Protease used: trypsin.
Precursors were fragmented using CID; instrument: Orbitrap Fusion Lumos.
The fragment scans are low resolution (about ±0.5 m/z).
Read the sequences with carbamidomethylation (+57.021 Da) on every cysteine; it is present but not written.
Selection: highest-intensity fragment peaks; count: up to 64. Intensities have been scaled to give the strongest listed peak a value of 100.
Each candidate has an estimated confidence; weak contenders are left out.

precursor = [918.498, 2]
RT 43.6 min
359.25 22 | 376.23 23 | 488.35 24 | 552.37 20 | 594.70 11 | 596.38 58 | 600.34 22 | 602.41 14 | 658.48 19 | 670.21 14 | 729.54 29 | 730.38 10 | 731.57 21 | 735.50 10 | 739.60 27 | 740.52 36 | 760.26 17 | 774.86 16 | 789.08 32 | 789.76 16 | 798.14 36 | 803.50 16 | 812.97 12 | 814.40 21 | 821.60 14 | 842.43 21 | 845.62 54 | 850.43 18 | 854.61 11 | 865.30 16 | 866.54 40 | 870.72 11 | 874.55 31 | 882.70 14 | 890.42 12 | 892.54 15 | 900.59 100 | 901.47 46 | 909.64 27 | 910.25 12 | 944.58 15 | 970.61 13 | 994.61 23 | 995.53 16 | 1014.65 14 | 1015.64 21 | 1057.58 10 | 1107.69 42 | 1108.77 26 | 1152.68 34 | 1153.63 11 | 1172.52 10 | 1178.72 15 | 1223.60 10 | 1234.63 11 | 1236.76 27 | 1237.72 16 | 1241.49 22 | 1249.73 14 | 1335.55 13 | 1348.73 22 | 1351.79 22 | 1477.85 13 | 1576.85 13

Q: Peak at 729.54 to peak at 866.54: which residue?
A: It works out to 137.00, which fits histidine (H) (residue mass 137.06).

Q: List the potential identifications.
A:
1. LKDGADEIQHAAVEVLK (99%)

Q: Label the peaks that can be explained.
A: b16^2 845.62, y10 1107.69, y8 866.54, y14^2 740.52, y15^2 798.14, b15^2 or y15-H2O^2 789.08, y7 729.54, b14^2 739.60, y11 1236.76, p-H2O^2 909.64, y10 13C 1108.77, y4 488.35, y9 994.61, y3 359.25, y12 1351.79, b13 1348.73, b6 600.34, b8 842.43, y6 658.48, y11 13C 1237.72, y9 13C 995.53, b11 1178.72, b12 1249.73, b9 970.61, b14 1477.85, b15 1576.85, y7 13C 730.38

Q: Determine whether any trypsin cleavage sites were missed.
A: Missed cleavage count: 1; located after K2.

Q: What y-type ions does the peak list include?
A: y3, y4, y6, y7, y8, y9, y10, y11, y12, y14 and y15.